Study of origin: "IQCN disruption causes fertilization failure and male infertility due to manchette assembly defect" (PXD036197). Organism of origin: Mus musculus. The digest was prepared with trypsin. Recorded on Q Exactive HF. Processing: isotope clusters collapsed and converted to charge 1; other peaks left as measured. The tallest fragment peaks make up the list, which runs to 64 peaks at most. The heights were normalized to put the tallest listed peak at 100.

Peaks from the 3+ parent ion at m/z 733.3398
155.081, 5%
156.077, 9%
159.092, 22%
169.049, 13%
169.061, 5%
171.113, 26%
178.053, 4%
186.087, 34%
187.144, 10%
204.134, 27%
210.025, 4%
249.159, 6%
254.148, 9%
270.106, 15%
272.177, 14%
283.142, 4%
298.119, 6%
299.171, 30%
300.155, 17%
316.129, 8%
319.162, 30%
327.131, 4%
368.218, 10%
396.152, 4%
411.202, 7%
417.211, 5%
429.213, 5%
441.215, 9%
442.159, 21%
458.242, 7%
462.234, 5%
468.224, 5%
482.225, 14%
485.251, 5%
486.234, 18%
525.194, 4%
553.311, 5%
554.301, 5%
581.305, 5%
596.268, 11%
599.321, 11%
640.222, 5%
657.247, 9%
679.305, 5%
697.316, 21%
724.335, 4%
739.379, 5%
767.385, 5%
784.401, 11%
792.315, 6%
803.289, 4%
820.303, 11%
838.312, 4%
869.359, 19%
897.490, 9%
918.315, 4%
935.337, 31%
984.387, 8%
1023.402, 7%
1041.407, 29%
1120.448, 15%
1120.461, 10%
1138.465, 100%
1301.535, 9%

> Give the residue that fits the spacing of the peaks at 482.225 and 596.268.
The distance between the peaks is 114.043, which fits the residue mass of asparagine (N), 114.043.

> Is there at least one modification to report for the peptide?
Yes. What should be reported: deamidation on N18.

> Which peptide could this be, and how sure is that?
GLEWIGQIYPGDGDTNYN(deam)GK
Probability correct: 99%

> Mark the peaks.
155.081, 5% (int. PG)
156.077, 9% (none)
159.092, 22% (immonium W)
169.049, 13% (none)
169.061, 5% (none)
171.113, 26% (b2)
178.053, 4% (none)
186.087, 34% (int. GQ)
187.144, 10% (none)
204.134, 27% (y2)
210.025, 4% (none)
249.159, 6% (none)
254.148, 9% (none)
270.106, 15% (none)
272.177, 14% (none)
283.142, 4% (none)
298.119, 6% (int. EW-18)
299.171, 30% (int. IGQ)
300.155, 17% (b3)
316.129, 8% (int. EW)
319.162, 30% (y3)
327.131, 4% (int. PGDG)
368.218, 10% (none)
396.152, 4% (none)
411.202, 7% (int. LEW-18)
417.211, 5% (none)
429.213, 5% (int. LEW)
441.215, 9% (none)
442.159, 21% (int. PGDGD)
458.242, 7% (a4)
462.234, 5% (int. GQIY)
468.224, 5% (b4-18)
482.225, 14% (y4)
485.251, 5% (int. WIGQ)
486.234, 18% (b4)
525.194, 4% (none)
553.311, 5% (none)
554.301, 5% (none)
581.305, 5% (b5-18)
596.268, 11% (y5)
599.321, 11% (b5)
640.222, 5% (none)
657.247, 9% (none)
679.305, 5% (y6-18)
697.316, 21% (y6)
724.335, 4% (none)
739.379, 5% (none)
767.385, 5% (none)
784.401, 11% (b7)
792.315, 6% (none)
803.289, 4% (none)
820.303, 11% (none)
838.312, 4% (none)
869.359, 19% (y8)
897.490, 9% (b8)
918.315, 4% (none)
935.337, 31% (none)
984.387, 8% (y9)
1023.402, 7% (y10-18)
1041.407, 29% (y10)
1120.448, 15% (y11-18)
1120.461, 10% (none)
1138.465, 100% (y11)
1301.535, 9% (y12)

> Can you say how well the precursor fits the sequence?
A theoretical m/z of 733.3394 puts the error at +0.5 ppm.

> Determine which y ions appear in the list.
y2, y3, y4, y5, y6, y8, y9, y10, y11 and y12.